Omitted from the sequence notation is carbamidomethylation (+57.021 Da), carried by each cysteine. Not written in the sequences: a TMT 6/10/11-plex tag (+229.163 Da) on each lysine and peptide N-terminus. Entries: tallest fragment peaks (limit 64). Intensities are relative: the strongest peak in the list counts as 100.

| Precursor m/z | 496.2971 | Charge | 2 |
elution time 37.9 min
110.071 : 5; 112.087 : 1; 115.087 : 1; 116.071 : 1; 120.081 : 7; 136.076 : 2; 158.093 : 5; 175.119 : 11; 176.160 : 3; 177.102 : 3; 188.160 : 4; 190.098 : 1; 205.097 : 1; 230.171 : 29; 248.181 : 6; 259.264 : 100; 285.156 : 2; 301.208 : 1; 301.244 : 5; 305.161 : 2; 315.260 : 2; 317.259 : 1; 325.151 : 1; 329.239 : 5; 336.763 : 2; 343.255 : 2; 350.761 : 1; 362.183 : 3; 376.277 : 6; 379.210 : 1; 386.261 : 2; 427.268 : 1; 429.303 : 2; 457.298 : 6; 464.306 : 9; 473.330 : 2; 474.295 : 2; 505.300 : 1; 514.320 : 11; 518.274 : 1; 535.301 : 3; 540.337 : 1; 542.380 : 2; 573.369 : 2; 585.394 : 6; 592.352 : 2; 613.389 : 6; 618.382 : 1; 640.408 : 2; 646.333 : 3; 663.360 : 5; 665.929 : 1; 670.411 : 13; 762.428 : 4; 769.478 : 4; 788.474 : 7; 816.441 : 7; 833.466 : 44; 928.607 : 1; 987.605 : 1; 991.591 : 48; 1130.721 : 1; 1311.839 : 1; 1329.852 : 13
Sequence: VQGVGFR (confident, 99%)
Molecular formula: C42[13C]4H75N12[15N]O11; Monoisotopic mass: 990.5814 Da; Intensity explained: 41%; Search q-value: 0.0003; Source protein: Acylphosphatase (acyP, O35031); Measured neutral mass: 990.580 Da
Peaks accounted for:
175.119,y1
379.210,y3
535.301,y5
663.360,y6
329.239,b1
457.298,b2
514.320,b3
613.389,b4
670.411,b5
158.093,y1-NH3
305.161,y2-NH3
362.183,y3-NH3
518.274,y5-NH3
646.333,y6-NH3
301.244,a1
429.303,a2
585.394,a4
991.591,prec
285.156,internal-QGV
112.087,imm. R-NH3
120.081,imm. F
230.171,tag ion

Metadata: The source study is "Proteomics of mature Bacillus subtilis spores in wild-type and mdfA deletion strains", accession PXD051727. The sample comes from Bacillus subtilis PY79. The proteins underwent trypsin digestion. Recorded on Orbitrap Fusion.